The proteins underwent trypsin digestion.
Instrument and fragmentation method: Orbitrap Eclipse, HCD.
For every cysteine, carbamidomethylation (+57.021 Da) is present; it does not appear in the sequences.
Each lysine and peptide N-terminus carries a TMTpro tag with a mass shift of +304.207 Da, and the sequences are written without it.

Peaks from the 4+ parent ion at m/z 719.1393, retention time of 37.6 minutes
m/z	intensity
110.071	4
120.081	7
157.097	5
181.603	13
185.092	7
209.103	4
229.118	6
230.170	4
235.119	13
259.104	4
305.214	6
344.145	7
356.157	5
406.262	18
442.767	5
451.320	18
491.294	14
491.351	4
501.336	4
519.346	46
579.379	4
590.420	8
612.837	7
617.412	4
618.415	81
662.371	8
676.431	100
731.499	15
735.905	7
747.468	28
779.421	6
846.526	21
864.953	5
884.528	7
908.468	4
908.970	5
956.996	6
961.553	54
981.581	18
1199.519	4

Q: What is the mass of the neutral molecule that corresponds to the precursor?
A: 2872.528 Da. Working: subtract the proton mass 1.00728 from the m/z, then multiply by 4.

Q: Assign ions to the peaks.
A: {"immonium H": 110.071, "immonium F": 120.081, "internal PS-CO": 157.097, "internal PS": 185.092, "internal HA": 209.103, "internal ID": 229.118, "internal PH": 235.119, "internal SGN": 259.104, "cleaved tag": 305.214, "internal IDD": 344.145, "internal PSGN": 356.157, "b1": 406.262, "y5++": 442.767, "y1": 451.320, "y6++": 491.294, "a2": 491.351, "b2-H2O": 501.336, "b2": 519.346, "y2": 579.379, "a3": 590.420, "y8++": 612.837, "b3": 618.415, "y9++": 662.371, "y3": 676.431, "b4": 731.499, "y10++": 735.905, "y4": 747.468, "y11++": 779.421, "b5": 846.526, "y13++": 864.953, "y5": 884.528, "y14++": 908.468, "y14++ M+1": 908.970, "y15++": 956.996, "b6": 961.553, "y6": 981.581}

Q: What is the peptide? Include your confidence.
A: TLVIDDPSGNSFVENPHAPQK (almost certain, 99%)